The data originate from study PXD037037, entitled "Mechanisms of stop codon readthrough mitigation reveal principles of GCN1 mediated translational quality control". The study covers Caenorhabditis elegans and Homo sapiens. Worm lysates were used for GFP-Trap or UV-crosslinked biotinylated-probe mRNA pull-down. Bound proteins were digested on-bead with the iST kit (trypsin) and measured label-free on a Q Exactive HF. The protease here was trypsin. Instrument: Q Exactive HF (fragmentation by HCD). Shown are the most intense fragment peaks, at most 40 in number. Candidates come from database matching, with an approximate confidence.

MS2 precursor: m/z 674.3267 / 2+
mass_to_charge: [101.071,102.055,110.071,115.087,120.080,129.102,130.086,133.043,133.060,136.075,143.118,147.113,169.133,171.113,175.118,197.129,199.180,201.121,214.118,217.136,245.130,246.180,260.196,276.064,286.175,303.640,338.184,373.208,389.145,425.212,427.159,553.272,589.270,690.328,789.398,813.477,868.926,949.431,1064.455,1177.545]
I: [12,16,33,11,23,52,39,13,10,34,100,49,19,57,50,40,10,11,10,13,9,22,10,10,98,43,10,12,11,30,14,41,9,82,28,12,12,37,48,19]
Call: GILDC[Carbamidomethyl]VHQSYR
Confidence: high
Mods: carbamidomethylation on C5
Theoretical neutral mass: 1346.6401 Da
Mass error: -0.9 ppm
Explained intensity: 54%
Backbone bonds with an ion: 9 of 10
Measured neutral mass: 1346.639 Da
Stretches of unproven order: G1-I2
Peak identities:
  101.071 immonium Q
  110.071 immonium H
  133.043 immonium C(cam)
  136.075 immonium Y
  143.118 a2
  171.113 b2
  175.118 y1
  276.064 int. DC[Carbamidomethyl]
  338.184 y2
  389.145 int. LDC[Carbamidomethyl]
  425.212 y3
  553.272 y4
  589.270 y9 2+
  690.328 y5
  789.398 y6
  949.431 y7
  1064.455 y8
  1177.545 y9